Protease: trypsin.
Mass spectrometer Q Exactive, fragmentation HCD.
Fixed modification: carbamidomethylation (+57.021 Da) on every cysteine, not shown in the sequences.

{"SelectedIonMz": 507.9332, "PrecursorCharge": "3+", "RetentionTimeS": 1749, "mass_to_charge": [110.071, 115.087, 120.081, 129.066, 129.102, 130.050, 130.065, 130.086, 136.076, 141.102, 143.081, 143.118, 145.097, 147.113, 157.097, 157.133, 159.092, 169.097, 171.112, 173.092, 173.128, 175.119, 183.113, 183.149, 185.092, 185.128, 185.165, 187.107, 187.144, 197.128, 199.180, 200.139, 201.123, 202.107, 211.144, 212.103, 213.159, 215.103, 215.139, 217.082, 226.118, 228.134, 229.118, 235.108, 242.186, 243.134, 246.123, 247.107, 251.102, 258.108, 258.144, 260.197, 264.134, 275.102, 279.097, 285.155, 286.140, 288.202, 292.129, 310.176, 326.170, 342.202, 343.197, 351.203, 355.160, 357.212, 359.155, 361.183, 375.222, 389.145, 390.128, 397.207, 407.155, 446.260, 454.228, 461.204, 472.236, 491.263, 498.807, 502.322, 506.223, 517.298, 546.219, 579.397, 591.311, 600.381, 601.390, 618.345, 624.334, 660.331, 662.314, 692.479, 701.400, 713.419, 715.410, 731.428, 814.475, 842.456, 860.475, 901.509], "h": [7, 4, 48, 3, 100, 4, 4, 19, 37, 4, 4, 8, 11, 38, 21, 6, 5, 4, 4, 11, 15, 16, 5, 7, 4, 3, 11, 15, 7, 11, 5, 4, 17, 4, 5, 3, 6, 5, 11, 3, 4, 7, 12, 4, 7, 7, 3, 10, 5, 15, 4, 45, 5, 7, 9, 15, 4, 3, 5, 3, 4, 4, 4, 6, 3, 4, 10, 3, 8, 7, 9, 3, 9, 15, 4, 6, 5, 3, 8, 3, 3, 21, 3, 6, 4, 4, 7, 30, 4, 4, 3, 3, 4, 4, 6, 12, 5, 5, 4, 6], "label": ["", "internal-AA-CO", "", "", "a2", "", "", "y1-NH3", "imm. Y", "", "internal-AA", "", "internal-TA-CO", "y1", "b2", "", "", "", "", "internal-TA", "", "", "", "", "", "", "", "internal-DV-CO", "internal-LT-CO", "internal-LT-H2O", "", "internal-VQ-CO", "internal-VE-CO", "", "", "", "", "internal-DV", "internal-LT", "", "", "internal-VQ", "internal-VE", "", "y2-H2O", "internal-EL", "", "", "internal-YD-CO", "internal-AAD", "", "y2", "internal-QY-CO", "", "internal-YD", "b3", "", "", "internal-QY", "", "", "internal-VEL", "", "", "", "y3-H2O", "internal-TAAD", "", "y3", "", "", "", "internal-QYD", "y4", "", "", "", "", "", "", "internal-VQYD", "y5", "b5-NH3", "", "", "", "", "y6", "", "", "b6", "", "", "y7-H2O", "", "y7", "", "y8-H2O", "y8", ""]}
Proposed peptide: GVQYDVELTAADLK
Confidence: very strong
Mods: none
Calculated monoisotopic mass: 1520.7722 Da
Intensity explained: 62%
Bonds covered: 10 of 13
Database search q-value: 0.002
Precursor neutral mass: 1520.778 Da
Order taken from the database: G1-V2, Y4-V6